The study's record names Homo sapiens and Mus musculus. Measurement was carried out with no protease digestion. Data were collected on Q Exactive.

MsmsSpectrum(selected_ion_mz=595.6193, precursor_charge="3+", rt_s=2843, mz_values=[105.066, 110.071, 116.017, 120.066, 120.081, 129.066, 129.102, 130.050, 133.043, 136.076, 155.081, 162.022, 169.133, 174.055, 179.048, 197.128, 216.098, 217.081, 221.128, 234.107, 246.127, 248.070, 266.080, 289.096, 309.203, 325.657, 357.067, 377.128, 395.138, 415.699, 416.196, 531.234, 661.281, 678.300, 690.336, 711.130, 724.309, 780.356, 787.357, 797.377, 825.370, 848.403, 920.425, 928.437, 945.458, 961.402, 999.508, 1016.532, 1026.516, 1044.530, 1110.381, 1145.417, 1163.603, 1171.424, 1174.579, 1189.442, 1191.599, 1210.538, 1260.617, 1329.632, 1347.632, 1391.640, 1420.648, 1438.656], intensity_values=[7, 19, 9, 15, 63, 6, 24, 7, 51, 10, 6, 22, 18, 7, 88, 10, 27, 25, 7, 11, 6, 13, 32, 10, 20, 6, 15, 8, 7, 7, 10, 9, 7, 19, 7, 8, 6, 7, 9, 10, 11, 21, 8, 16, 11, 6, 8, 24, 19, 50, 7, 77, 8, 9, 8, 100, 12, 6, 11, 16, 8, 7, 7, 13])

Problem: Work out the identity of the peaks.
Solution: 110.071 -> imm(H); 120.066 -> y1; 120.081 -> imm(F); 133.043 -> imm(C(cam)); 136.076 -> imm(Y); 216.098 -> y2-18; 217.081 -> y2-17; 234.107 -> y2; 377.128 -> FSC[Carbamidomethyl]-18 internal; 395.138 -> FSC[Carbamidomethyl] internal; 415.699 -> b7-18^2; 416.196 -> b7-17^2; 690.336 -> b5; 724.309 -> y6-17; 848.403 -> b7; 920.425 -> y8-17; 928.437 -> b8-17; 945.458 -> b8; 1016.532 -> a9; 1026.516 -> b9-18; 1044.530 -> b9; 1163.603 -> a10; 1174.579 -> b10-17; 1191.599 -> b10; 1260.617 -> b11-18; 1420.648 -> b12-18; 1438.656 -> b12

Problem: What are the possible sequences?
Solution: HKFYNTGPVFSC[Carbamidomethyl]LNT (99%)

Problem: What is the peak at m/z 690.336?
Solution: The peak at m/z 690.336 comes from b5, that is, the first 5 residues (HKFYN), charge 1+.

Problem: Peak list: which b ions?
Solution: b5, b7, b8, b9, b10 and b12.

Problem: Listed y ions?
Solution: y1 and y2.